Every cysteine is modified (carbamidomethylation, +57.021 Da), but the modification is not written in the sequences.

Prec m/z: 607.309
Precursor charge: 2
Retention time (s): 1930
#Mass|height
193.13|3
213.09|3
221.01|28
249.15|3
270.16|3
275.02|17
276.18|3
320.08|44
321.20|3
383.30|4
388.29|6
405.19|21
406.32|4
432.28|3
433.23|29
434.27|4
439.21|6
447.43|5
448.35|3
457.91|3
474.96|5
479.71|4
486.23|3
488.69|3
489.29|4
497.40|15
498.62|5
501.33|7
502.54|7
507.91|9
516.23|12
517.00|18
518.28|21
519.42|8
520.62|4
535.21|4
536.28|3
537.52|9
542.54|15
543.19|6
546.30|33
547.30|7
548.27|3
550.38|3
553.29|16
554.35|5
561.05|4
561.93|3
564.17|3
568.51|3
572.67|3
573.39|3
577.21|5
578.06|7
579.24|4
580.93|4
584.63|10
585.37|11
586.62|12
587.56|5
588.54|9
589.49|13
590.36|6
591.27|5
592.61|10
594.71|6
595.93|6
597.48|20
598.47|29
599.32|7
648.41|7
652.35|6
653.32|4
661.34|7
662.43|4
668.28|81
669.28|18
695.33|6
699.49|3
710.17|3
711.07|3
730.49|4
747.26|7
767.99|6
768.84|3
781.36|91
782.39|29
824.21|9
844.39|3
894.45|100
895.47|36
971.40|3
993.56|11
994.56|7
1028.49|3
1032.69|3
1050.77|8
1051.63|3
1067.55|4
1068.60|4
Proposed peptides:
  YGVLLDNYEK: 99%
Modifications: none; Monoisotopic mass: 1212.6027 Da; Cleavages seen: 8 of 9; Protein: Uncharacterized protein (Tb06.4M18.770, Q584S1); Organism: Trypanosoma brucei; Neutral mass: 1212.603 Da
Fragment assignments: y7 894.45 | y6 781.36 | y5 668.28 | b3 320.08 | y7 13C 895.47 | b5 546.30 | parent-H2O²⁺ 598.47 | b4 433.23 | y6 13C 782.39 | b2 221.01 | a5 518.28 | a4 405.19 | y5 13C 669.28 | y9-H2O²⁺ 517.00 | y4 553.29 | y8²⁺ 497.40 | y8 993.56 | b5 13C 547.30 | b6 661.34 | y8 13C 994.56 | y3 439.21 | y4 13C 554.35 | y4-H2O 535.21 | b9 1067.55 | b4 13C 434.27 | b6 13C 662.43 | b9 13C 1068.60 | y2 276.18 | a2 193.13

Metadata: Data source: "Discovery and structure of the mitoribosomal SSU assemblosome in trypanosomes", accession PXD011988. The sample analysed here came from Trypanosoma brucei brucei TREU927. Sample details: strain: TREU927; material: affinity-purified mitoribosomal small subunit assembly intermediate. Protease used: trypsin. What were the spectra measured on? LTQ Orbitrap Elite. Expect fragment mass errors of up to 0.5 m/z.